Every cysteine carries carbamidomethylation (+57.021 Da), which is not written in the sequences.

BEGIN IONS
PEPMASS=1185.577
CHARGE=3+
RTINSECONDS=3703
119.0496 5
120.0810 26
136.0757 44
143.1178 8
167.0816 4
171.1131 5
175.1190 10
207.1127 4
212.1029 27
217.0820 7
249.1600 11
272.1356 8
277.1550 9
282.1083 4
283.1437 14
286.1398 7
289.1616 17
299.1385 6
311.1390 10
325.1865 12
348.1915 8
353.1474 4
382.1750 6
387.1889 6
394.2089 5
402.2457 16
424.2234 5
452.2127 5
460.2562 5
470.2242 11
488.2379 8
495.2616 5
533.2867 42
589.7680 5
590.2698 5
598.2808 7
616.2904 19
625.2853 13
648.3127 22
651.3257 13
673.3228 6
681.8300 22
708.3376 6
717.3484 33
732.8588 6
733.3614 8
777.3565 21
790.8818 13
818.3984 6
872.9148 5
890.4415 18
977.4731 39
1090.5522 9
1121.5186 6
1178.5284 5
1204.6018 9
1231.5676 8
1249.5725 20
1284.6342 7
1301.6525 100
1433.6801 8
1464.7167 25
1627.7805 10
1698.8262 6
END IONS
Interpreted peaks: y1 +R 175.1190 | y2 +N 289.1616 | y3 +L 402.2457 | y4 +M 533.2867 | y5 +D 648.3127 | y6 +E 777.3565 | y7 +L 890.4415 | y8 +S 977.4731 | y9 +L 1090.5522 | y10 +N 1204.6018 | y11 +P 1301.6525 | y11^2 651.3257 | y12 +Y 1464.7167 | y12^2 732.8588 | y13 +Y 1627.7805 | y14 +A 1698.8262 | b2 +AV 171.1131 | b3 +D 286.1398 | b4 +T 387.1889 | b5 +T 488.2379 | b7 +GA 616.2904 | b8 +G 673.3228 | b12 1121.5186 | b13 +G 1178.5284 | b14 +A 1249.5725 | b16 +LA 1433.6801 | y2-NH3 272.1356 | y11-NH3 1284.6342 | b5-H2O 470.2242 | b7-H2O 598.2808 | b14-H2O 1231.5676 | a2 143.1178 | internal PN 212.1029 | internal DT 217.0820 | internal YL-CO 249.1600 | internal YL 277.1550 | internal FY-CO 283.1437 | internal FY 311.1390 | internal PNL 325.1865 | internal YLA 348.1915 | internal AFY 382.1750 | internal FYL 424.2234 | internal LAFY 495.2616 | Imm-F 120.0810 | Imm-Y 136.0757 | y12^2 13C 733.3614
Best match: AVDTTGAGDSFVGALAFYLAYYPNLSLEDMLNR - very strong, 99%
Mods: none; Molecular formula: C161H240N38O51S; Calculated monoisotopic mass: 3553.7075 Da; Explained intensity: 82%; Bonds covered: 24 of 32; Source protein: Ribokinase (RBKS, Q9H477); Precursor neutral mass: 3553.709 Da; Stretches of unproven order: A1-V2, G6-A7, D9-V12, L15-A16, F17-L19

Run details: Sample organism: Homo sapiens. Peptides were generated by digestion with trypsin. Fragmented using HCD.